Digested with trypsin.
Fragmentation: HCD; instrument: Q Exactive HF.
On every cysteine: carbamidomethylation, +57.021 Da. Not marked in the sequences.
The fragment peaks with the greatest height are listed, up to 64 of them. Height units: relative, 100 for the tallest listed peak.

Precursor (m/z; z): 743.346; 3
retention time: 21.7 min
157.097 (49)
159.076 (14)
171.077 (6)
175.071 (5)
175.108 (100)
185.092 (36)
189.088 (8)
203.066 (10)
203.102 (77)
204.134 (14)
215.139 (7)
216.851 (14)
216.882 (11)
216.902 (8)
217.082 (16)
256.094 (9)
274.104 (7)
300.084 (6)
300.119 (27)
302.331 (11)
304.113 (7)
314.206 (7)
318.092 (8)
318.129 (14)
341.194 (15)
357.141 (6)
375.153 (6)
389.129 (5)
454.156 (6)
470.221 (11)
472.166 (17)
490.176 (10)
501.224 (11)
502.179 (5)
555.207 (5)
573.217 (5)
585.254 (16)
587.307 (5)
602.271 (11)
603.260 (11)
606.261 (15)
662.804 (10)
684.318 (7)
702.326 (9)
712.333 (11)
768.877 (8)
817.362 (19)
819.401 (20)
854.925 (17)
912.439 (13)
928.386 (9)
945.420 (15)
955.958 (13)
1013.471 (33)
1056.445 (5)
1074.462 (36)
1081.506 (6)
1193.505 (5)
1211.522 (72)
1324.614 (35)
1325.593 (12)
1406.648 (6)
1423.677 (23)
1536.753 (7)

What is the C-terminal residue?
Lysine (K).

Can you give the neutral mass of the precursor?
2227.016 Da, where the mass equals 3 times (m/z − 1.00728).

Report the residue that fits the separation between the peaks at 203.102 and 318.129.
Gap of 115.027 observed, consistent with residue mass 115.027 for aspartate (D).

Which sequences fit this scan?
TTDSDATIVIHEQSQTCHGK, probability 99%

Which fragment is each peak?
| m/z | ion |
|---|---|
| 175.108 | a2 |
| 203.102 | b2 |
| 1211.522 | y10 |
| 1074.462 | y9 |
| 185.092 | b2-H2O |
| 1324.614 | y11 |
| 1013.471 | y18²⁺ |
| 300.119 | b3-H2O |
| 1423.677 | y12 |
| 819.401 | y14²⁺ |
| 817.362 | y7 |
| 854.925 | y15²⁺ |
| 217.082 | int TD |
| 341.194 | y3 |
| 945.420 | y8 |
| 606.261 | y10²⁺ |
| 204.134 | y2 |
| 318.129 | b3 |
| 955.958 | y17²⁺ |
| 912.439 | y16²⁺ |
| 602.271 | y5 |
| 501.224 | y4 |
| 712.333 | y12²⁺ |
| 662.804 | y11²⁺ |
| 203.066 | int DS |
| 256.094 | int SDA-H2O |
| 928.386 | y8-NH3 |
| 318.092 | int DSD |
| 768.877 | y13²⁺ |
| 189.088 | int TD-CO |
| 304.113 | int TDS |
| 274.104 | int SDA |
| 215.139 | int TI |
| 314.206 | int TIV |
| 1536.753 | y13 |
| 300.084 | int DSD-H2O |
| 375.153 | int SDAT |
| 1406.648 | y12-NH3 |
| 573.217 | b6-H2O |
| 389.129 | int DSDA |
| 175.071 | int DS-CO |
| 502.179 | b5-H2O |
| 1193.505 | y10-H2O |
| 1056.445 | y9-H2O |

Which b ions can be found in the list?
b2 and b3.

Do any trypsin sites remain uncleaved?
No missed sites.

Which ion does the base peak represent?
The signal at m/z 175.108 corresponds to a2, namely the first 2 residues (TT), charge 1+, minus CO.